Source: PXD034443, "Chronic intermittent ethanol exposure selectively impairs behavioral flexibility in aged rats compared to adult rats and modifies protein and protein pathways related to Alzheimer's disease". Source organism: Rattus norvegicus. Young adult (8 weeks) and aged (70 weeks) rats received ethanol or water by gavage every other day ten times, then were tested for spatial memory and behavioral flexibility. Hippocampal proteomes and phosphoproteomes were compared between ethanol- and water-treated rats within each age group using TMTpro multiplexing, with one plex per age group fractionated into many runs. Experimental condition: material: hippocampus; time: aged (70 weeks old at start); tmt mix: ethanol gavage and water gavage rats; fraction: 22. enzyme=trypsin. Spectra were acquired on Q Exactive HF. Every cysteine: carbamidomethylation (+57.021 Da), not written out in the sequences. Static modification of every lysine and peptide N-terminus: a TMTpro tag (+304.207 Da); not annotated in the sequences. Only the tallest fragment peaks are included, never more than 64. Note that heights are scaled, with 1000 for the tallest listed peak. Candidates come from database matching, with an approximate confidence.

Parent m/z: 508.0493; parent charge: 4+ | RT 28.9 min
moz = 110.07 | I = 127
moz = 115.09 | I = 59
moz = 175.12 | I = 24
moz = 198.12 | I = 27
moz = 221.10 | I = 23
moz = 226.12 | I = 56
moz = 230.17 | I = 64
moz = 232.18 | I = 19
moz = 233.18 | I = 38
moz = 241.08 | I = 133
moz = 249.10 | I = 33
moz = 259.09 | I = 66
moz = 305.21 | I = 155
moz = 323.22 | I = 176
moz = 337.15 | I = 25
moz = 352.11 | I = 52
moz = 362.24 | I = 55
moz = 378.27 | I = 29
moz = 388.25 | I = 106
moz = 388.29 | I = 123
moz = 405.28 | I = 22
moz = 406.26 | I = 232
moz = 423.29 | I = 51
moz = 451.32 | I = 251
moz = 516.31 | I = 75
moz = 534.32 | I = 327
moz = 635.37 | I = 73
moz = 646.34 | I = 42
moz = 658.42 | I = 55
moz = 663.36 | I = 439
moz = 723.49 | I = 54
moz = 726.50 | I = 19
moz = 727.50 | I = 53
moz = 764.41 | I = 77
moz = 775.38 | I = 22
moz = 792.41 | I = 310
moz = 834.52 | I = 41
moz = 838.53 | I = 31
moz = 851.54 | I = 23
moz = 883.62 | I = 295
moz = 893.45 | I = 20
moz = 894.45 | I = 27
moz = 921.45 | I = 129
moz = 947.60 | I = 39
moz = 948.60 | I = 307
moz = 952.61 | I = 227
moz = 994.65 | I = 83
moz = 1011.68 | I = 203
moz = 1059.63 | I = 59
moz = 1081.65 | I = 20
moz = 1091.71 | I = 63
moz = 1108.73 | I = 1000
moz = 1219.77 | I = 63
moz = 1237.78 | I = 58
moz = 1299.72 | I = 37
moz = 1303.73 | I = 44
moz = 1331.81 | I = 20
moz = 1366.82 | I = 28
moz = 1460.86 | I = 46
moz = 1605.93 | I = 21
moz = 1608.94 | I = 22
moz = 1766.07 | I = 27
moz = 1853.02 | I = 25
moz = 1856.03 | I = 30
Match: TQEEEPQKK, 0.99
Mods: only the fixed ones | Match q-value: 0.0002 | Precursor neutral mass: 2028.168 Da | Order taken from the database: none
Annotated peaks: 451.32 is y1 | 883.62 is y2 | 1011.68 is y3 | 1108.73 is y4 | 1237.78 is y5 | 1366.82 is y6 | 406.26 is b1 | 534.32 is b2 | 663.36 is b3 | 792.41 is b4 | 921.45 is b5 | 994.65 is y3-NH3 | 1091.71 is y4-NH3 | 1219.77 is y5-H2O | 516.31 is b2-H2O | 646.34 is b3-NH3 | 775.38 is b4-NH3 | 378.27 is a1 | 635.37 is a3 | 764.41 is a4 | 893.45 is a5 | 198.12 is PQ-CO internal | 226.12 is PQ internal | 241.08 is EE-H2O internal | 259.09 is EE internal | 658.42 is PQK internal | 305.21 is whole tag